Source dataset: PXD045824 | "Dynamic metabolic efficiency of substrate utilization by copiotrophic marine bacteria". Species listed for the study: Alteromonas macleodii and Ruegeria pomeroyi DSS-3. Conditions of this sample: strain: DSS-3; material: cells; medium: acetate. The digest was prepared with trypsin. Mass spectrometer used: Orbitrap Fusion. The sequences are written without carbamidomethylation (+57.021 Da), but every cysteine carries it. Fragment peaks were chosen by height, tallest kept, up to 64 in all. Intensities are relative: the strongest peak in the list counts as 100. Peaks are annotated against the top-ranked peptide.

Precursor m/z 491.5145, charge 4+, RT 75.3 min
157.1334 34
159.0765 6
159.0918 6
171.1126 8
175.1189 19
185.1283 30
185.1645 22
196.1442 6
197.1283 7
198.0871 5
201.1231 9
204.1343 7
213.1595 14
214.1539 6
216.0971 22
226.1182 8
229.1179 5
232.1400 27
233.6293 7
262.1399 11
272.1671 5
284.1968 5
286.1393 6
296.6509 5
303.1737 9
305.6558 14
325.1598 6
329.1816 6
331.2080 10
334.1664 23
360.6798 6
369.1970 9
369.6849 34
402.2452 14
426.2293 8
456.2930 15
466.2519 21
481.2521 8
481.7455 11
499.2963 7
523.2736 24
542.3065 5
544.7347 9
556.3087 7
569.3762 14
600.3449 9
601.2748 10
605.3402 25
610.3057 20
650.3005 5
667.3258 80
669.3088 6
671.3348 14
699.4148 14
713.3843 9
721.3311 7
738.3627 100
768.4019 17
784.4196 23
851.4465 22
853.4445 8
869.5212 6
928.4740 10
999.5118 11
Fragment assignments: y1 +R at 175.12; y2 +G at 232.14; y3 +H at 369.20; y4 +P at 466.25; y4^2 at 233.63; y5 +G at 523.27; y5^2 at 262.14; y6 +S at 610.31; y6^2 at 305.66; y7 +G at 667.33; y7^2 at 334.17; y8 +A at 738.36; y8^2 at 369.68; y9 +I at 851.45; y9^2 at 426.23; b2 +IA at 185.13; b6 at 556.31; b8 +LD at 784.42; y6-H2O^2 at 296.65; y7-NH3 at 650.30; y7-H2O^2 at 325.16; y8-NH3 at 721.33; y8-H2O^2 at 360.68; y10-H2O^2 at 481.25; y10-NH3^2 at 481.75; a2 at 157.13; int. GL at 171.11; int. SQ-H2O at 198.09; int. LS at 201.12; int. SQ at 216.10; int. LD at 229.12; int. GLD at 286.14; int. LSQ at 329.18
Sequence: IAADKGLDLSQIAGSGPHGR - secure
Mods: none
Molecular formula: C83H139N27O28
Theoretical neutral mass: 1962.0283 Da
Intensity explained: 66%
Bonds covered: 12 of 19
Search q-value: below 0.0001
Protein match: Acetyltransferase component of pyruvate dehydrogenase complex (pdhC, Q5LR87)
Protein's organism: Ruegeria pomeroyi
Residues whose order the peaks leave open: I1-A2, A3-G6, L7-D8, L9-Q11